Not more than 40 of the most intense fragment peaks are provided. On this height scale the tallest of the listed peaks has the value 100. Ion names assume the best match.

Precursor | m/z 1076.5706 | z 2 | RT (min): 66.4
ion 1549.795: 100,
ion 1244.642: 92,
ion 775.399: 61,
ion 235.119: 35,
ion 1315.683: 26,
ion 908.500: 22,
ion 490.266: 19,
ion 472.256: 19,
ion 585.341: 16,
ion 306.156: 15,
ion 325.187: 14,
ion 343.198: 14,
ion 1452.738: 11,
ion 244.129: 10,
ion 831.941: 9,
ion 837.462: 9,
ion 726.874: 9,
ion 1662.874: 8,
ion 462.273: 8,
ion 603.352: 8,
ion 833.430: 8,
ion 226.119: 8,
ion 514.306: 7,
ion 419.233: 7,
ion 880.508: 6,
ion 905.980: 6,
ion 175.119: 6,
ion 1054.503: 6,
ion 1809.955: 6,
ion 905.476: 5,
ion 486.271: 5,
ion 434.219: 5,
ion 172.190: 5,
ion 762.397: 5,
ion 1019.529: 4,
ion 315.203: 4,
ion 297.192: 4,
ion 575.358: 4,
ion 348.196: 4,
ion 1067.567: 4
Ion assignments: 1549.795 = y15, 1244.642 = y12, 775.399 = y15++, 235.119 = int. PH, 1315.683 = y13, 908.500 = b9, 490.266 = b5, 472.256 = b5-H2O, 585.341 = b6-H2O, 306.156 = y2, 325.187 = b4-H2O, 343.198 = b4, 1452.738 = y14, 244.129 = b3, 831.941 = y16++, 837.462 = b8, 726.874 = y14++, 1662.874 = y16, 462.273 = a5, 603.352 = b6, 833.430 = y8, 226.119 = b3-H2O, 880.508 = a9, 905.980 = y17++ isotope, 175.119 = y1, 1809.955 = y17, 905.476 = y17++, 434.219 = y4, 762.397 = y7, 1019.529 = y10, 315.203 = a4, 575.358 = a6, 1067.567 = precursor-H2O++
Possible sequences:
#1 AATVFLPHAPQSVASLQGAMR (confidence 99%)
Modified residues: none; Calculated monoisotopic mass: 2151.1259 Da; Explained intensity: 94%; Bonds covered: 13 of 20; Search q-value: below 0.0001; Neutral mass: 2151.127 Da

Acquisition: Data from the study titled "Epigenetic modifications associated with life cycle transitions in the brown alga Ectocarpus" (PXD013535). Material from Ectocarpus siliculosus was analysed. Recorded for this sample: strain: Ec32; material: histones from isolated nuclei; extract: acid-extracted histones, SDS-PAGE gel band, protease digest. Enzymatic digestion was performed using trypsin. These are HCD spectra acquired on Q Exactive HF-X.